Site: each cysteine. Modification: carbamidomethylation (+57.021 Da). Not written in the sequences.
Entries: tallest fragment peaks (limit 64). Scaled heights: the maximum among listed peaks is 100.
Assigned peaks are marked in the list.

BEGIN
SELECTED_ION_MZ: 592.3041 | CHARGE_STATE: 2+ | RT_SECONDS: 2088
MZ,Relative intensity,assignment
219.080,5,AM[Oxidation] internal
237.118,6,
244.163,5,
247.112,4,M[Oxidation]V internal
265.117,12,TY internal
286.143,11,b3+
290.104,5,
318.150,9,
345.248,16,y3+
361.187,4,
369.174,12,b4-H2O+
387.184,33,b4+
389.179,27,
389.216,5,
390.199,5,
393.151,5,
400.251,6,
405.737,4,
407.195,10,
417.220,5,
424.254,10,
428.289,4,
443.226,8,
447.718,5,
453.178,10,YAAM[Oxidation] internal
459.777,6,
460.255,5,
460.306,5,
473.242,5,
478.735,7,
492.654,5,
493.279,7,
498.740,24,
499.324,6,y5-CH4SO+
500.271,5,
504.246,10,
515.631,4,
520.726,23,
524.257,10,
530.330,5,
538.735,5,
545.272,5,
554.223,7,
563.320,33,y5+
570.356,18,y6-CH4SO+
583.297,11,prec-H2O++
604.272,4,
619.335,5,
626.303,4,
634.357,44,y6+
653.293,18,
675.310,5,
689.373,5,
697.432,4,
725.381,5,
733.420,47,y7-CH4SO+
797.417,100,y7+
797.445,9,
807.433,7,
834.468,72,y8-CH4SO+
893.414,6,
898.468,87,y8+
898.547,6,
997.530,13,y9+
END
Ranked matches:
  ADVTYAAM[Oxidation]VVK (confidence 99%)
Formula: C52H86N12O17S; Monoisotopic mass: 1182.5955 Da; Precursor mass error: -1.5 ppm; Backbone bonds with an ion: 6 of 10; Measured neutral mass: 1182.594 Da

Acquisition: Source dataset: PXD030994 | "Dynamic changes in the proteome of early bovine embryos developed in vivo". Organism of origin: Bos taurus. Conditions of this sample: strain: Holstein (donor dams); material: pooled embryos; setting: developed in vivo; time: blastocyst. Proteins were proteolysed with trypsin. Mass spectrometer: timsTOF Pro.